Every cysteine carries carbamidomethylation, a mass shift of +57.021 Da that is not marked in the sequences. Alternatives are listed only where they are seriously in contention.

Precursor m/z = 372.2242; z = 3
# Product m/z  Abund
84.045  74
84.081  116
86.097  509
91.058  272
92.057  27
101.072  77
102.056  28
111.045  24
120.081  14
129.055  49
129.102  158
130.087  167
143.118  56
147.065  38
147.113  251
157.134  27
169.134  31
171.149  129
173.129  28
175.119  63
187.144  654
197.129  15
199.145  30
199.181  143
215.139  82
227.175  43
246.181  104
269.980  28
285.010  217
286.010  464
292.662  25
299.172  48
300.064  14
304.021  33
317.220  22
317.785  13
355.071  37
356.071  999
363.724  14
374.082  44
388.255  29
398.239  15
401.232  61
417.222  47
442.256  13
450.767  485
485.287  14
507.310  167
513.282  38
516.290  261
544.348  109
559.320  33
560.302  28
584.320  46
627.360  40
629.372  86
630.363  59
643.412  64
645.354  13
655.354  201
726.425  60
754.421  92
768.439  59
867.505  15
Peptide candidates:
1. TLVRQEAAVK [0.99]
Calculated mass: 1113.6506 Da
Precursor mass error: +0.1 ppm
Share of listed intensity explained: 43%
Bonds covered: 8 of 9
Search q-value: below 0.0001
From protein: Ribonuclease E (rne, Q9HZM8)
Position in protein: 517-526
Measured neutral mass: 1113.651 Da
Stretches of unproven order: Q5-E6
Peak annotations:
84.045,imm E-H2O
84.081,imm K-NH3
86.097,imm L/I
101.072,imm Q
102.056,imm E
129.102,y1-H2O
130.087,y1-NH3
147.113,y1
187.144,a2
197.129,b2-H2O
215.139,b2
246.181,y2
317.220,y3
388.255,y4
401.232,y7²⁺
442.256,y8-NH3²⁺
450.767,y8²⁺
507.310,y9²⁺
513.282,internal-VRQE
645.354,y6

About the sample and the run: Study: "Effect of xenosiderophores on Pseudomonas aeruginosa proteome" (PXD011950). Derived from Pseudomonas aeruginosa PAO1. Recorded for this sample: strain: PAO1; material: cell lysate; medium: iron-starvation medium. Cleaved with trypsin. The data come from Q Exactive.